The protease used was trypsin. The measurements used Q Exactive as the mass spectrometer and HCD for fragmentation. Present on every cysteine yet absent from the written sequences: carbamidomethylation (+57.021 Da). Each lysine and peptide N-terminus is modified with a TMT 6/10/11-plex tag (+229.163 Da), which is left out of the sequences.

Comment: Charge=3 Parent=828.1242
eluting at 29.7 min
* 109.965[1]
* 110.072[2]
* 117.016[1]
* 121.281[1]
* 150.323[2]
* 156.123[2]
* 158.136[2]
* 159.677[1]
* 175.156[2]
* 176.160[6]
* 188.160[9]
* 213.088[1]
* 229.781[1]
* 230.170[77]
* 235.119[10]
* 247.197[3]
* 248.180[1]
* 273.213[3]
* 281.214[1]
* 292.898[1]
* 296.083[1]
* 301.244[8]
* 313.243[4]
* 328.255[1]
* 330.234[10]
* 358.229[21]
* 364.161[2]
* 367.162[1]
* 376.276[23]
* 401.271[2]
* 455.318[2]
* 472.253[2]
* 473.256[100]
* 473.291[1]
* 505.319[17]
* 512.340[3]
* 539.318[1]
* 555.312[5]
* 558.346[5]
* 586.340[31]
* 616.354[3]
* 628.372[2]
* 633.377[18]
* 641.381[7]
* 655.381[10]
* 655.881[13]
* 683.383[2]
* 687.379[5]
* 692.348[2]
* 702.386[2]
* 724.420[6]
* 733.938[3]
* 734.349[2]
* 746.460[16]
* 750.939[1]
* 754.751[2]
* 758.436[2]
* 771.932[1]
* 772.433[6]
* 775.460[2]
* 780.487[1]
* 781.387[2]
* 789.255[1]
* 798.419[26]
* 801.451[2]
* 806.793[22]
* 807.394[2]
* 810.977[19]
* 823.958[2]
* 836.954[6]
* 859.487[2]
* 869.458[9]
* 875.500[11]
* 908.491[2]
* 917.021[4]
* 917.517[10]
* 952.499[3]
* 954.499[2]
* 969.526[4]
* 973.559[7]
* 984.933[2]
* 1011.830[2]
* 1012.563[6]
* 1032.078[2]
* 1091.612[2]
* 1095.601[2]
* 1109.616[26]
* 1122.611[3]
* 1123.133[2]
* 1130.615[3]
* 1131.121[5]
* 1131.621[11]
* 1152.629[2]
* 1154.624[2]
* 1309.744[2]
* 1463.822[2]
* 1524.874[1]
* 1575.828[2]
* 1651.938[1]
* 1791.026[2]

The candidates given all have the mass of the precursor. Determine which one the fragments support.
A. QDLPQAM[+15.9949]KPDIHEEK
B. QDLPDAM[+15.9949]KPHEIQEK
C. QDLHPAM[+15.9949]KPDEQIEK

Answer: B
Per candidate, the matched b and y ions number 6 for A, 15 for B and 7 for C.

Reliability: almost certain
Annotation: 473.256 [b2], 230.170 [cleaved tag], 586.340 [b3], 798.419 [b5], 1109.616 [y7], 376.276 [y1], 806.793 [p-64^3+], 358.229 [b1], 633.377 [y3], 505.319 [y2], 746.460 [y4], 875.500 [y5], 330.234 [a1], 235.119 [PH internal], 869.458 [b6], 1012.563 [y6], 687.379 [b8^2+], 555.312 [y7^2+], 558.346 [a3], 952.499 [b7-64], 733.938 [y8^2+], 616.354 [y3-17], 110.072 [imm(H)], 1309.744 [b8-64], 364.161 [PHE internal], 781.387 [b5-17], 1091.612 [y7-18], 455.318 [KP internal], 734.349 [PHEIQE internal], 213.088 [PD internal]